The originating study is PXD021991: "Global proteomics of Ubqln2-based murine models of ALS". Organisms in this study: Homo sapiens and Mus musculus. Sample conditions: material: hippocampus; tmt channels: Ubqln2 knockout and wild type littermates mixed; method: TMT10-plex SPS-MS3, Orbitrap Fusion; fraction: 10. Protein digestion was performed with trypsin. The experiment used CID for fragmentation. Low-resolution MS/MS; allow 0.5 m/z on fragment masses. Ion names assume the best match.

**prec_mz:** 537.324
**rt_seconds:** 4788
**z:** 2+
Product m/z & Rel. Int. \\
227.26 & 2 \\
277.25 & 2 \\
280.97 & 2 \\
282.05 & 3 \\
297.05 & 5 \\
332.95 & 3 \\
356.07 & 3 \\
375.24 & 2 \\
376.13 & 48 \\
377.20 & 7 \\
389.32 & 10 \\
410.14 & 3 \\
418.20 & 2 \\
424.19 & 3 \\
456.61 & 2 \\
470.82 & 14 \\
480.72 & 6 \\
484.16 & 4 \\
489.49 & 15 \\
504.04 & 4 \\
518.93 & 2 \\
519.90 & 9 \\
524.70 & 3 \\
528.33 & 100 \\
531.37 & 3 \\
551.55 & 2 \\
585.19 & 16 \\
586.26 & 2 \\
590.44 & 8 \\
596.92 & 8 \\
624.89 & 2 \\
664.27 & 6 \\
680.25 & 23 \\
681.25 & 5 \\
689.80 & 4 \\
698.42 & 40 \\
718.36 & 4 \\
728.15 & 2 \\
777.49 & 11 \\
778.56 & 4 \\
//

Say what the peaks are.
356.07  b3
376.13  y1
377.20  y1 isotope
424.19  y5 2+
480.72  y6 2+
484.16  b4
489.49  y2
528.33  prec-H2O 2+
585.19  b5
586.26  b5 isotope
590.44  y3
680.25  b6-H2O
698.42  b6
718.36  y4

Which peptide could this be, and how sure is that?
(ac)-ALEQTLK(tmt)
Conf.: 85%
Other possibilities: (ac)-AIEQTIK(tmt), 15%

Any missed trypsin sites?
No site was missed.

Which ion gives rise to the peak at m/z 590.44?
m/z 590.44 corresponds to y3, i.e. the last 3 residues (TLK), charge 1+.

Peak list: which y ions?
y1, y2, y3, y4, y5 and y6.

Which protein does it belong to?
DnaJ homolog subfamily C member 24 (Dnajc24, Q91ZF0, Mus musculus), residues 2 to 8; number of other genes with the same peptide: 1.